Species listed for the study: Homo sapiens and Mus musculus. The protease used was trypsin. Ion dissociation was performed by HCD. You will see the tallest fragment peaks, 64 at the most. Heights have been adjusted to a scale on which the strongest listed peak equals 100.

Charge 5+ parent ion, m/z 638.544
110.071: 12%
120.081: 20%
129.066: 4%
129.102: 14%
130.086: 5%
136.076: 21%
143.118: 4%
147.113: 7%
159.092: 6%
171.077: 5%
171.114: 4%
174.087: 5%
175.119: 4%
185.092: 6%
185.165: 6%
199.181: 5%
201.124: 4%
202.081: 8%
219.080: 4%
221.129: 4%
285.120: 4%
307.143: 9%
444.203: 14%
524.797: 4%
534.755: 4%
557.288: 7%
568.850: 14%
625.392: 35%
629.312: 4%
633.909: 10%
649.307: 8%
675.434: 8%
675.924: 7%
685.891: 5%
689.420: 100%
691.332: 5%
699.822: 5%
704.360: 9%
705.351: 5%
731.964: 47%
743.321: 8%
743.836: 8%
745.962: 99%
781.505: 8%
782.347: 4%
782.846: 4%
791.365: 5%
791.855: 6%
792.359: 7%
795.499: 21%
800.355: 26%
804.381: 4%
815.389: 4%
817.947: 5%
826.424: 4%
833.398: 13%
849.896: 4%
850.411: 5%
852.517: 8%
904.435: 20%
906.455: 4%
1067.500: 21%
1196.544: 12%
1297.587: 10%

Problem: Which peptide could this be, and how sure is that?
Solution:
1) GSGIVTRRPLVLQLVNSTTEYAEFLHC(+57.02)K [very high]

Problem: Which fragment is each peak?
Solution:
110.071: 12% immonium H
120.081: 20% immonium F
129.066: 4% unknown
129.102: 14% y1-H2O
130.086: 5% y1-NH3
136.076: 21% immonium Y
143.118: 4% internal GI-CO
147.113: 7% y1
159.092: 6% unknown
171.077: 5% unknown
171.114: 4% internal GI
174.087: 5% a3
175.119: 4% unknown
185.092: 6% unknown
185.165: 6% unknown
199.181: 5% unknown
201.124: 4% internal VT
202.081: 8% b3
219.080: 4% unknown
221.129: 4% unknown
285.120: 4% unknown
307.143: 9% y2
444.203: 14% y3
524.797: 4% unknown
534.755: 4% unknown
557.288: 7% y4
568.850: 14% b11^2+
625.392: 35% b12^2+
629.312: 4% unknown
633.909: 10% unknown
649.307: 8% y10^2+
675.434: 8% unknown
675.924: 7% unknown
685.891: 5% unknown
689.420: 100% b13^2+
691.332: 5% unknown
699.822: 5% y11^2+
704.360: 9% y5
705.351: 5% unknown
731.964: 47% unknown
743.321: 8% unknown
743.836: 8% unknown
745.962: 99% b14^2+
781.505: 8% unknown
782.347: 4% unknown
782.846: 4% unknown
791.365: 5% y13-H2O^2+
791.855: 6% y13-NH3^2+
792.359: 7% y13-NH3^2+ isotope
795.499: 21% b15^2+
800.355: 26% y13^2+
804.381: 4% unknown
815.389: 4% y6-H2O
817.947: 5% unknown
826.424: 4% unknown
833.398: 13% y6
849.896: 4% y14^2+
850.411: 5% unknown
852.517: 8% b16^2+
904.435: 20% y7
906.455: 4% unknown
1067.500: 21% y8
1196.544: 12% y9
1297.587: 10% y10